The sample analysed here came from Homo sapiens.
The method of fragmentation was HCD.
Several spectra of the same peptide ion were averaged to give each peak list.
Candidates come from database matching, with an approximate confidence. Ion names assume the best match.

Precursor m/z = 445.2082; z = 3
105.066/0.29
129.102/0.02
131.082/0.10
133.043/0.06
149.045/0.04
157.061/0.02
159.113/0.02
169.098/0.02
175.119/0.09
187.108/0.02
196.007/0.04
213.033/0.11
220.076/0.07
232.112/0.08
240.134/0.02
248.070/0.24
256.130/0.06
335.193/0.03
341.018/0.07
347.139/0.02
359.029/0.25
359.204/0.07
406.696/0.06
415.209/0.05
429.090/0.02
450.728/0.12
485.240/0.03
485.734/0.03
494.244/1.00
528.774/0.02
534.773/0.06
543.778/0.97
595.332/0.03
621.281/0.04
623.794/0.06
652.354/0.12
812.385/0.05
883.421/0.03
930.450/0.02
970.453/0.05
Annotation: 175.119 is y1 +R; 359.204 is y3 +PS; 335.193 is y6^2 +GPR; 415.209 is y7^2 +C[Carbamidomethyl]; 450.728 is y8^2 +A; 494.244 is y9^2 +S; 543.778 is y10^2 +V; 623.794 is y11^2 +C[Carbamidomethyl]; 248.070 is b2 +SC[Carbamidomethyl]; 347.139 is b3 +V; 595.332 is y5-NH3; 652.354 is y6-NH3; 812.385 is y7-NH3; 406.696 is y7-NH3^2; 883.421 is y8-NH3; 970.453 is y9-NH3; 485.240 is y9-H2O^2; 485.734 is y9-NH3^2; 534.773 is y10-H2O^2; 220.076 is a2; 159.113 is int(VS-CO); 169.098 is int(VS-H2O); 187.108 is int(VS); 133.043 is imm C(cam)
Potential peptides:
- SC[Carbamidomethyl]VSAC[Carbamidomethyl]GPRPSR	almost certain, 99%
Elemental formula: C51H88N20O18S2; Bonds covered: 8 of 11; Residues whose order the peaks leave open: G7-R9, P10-S11